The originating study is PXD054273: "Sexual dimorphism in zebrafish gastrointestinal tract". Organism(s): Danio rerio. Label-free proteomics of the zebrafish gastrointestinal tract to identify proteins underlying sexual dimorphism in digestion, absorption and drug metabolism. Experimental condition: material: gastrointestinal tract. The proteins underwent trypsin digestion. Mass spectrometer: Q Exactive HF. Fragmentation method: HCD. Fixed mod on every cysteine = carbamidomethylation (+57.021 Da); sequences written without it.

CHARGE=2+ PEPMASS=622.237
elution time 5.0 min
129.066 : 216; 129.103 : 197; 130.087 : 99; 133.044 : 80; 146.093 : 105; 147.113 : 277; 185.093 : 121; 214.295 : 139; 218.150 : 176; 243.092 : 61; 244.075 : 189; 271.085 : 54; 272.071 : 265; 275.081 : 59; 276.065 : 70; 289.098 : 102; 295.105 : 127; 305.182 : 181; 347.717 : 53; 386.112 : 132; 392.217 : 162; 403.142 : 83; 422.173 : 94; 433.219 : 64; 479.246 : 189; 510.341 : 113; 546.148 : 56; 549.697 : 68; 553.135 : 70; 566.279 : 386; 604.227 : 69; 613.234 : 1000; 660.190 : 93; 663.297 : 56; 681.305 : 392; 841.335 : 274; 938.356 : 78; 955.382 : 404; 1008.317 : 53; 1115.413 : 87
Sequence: QCNCDSSSSAK
Posterior probability: 99%
Mods: only the fixed ones | Formula: C44H74N16O22S2 | Matched intensity: 78% | Bonds covered: 10 of 10 | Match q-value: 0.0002 | Protein match: Uncharacterized protein ces2b (ces2b, A0A8M9PZ17) | Protein positions: 1326-1336 | Protein's organism: Danio rerio | Neutral mass: 1242.459 Da | Order not shown by the fragments: none
Peak annotations: 613.234: precursor-H2O++, 955.382: y9+, 681.305: y7+, 566.279: y6+, 147.113: y1+, 841.335: y8+, 272.071: b2-NH3+, 129.103: y1-H2O+, 479.246: y5+, 305.182: y3+, 218.150: y2+, 392.217: y4+, 386.112: b3-NH3+, 289.098: b2+, 130.087: y1-NH3+, 660.190: b5-H2O+, 1115.413: y10+, 403.142: b3+, 133.044: imm. C(cam), 938.356: y9-NH3+, 276.065: internal CD, 549.697: y10-NH3++, 275.081: internal CN, 546.148: b4-NH3+, 663.297: y7-H2O+, 271.085: b2-H2O+, 1008.317: b9-H2O+